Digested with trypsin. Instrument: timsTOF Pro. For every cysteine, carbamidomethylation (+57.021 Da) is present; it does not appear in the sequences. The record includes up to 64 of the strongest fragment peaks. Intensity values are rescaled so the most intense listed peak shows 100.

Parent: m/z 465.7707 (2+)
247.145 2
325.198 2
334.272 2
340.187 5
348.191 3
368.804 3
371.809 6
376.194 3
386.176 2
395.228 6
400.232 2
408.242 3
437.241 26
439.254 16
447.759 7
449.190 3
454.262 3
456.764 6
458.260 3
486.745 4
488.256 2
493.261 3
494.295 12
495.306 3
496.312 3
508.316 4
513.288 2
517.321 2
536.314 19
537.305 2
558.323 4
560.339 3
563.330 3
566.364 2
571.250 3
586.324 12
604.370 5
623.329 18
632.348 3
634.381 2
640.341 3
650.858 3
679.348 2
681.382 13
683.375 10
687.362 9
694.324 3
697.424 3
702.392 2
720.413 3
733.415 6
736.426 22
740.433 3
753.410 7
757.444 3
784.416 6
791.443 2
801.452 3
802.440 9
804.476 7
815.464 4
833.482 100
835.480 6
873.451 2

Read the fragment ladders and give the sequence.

Converting the precursor at m/z 465.7707 (2+) to neutral mass gives 929.527 Da.

y ions: C-terminus first, starting mass water plus a proton (19.018):
y ion 395.228: +376.210 = residues left unassigned
y ion 494.295: +99.067 = V
y ion 623.329: +129.034 = E
y ion 736.426: +113.097 = L/I
y ion 833.482: +97.056 = P
Remainder from the last y ion to MH+: 97.05 = P

We read the b series from the N-terminus, starting from a proton (1.007):
b ion 437.241: +436.234 = residues left unassigned
b ion 536.314: +99.073 = V
b ion 683.375: +147.061 = F
b ion 784.416: +101.041 = T
The whole peptide (MH+ - H2O) lies 128.11 above the last b ion, matching K

Result: PPIEVFTK, 929.522 Da (calculated). These steps cannot tell L from I.

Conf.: almost certain, 99%
Fragment ions:
- internal VF, 247.145
- internal PIE, 340.187
- internal VFT, 348.191
- y3, 395.228
- y7-H2O 2+, 408.242
- b4, 437.241
- internal PIEV, 439.254
- p-H2O 2+, 456.764
- y4, 494.295
- a5, 508.316
- b5, 536.314
- internal PIEVF, 586.324
- y5, 623.329
- b6, 683.375
- y6, 736.426
- b7, 784.416
- y7-H2O, 815.464
- y7, 833.482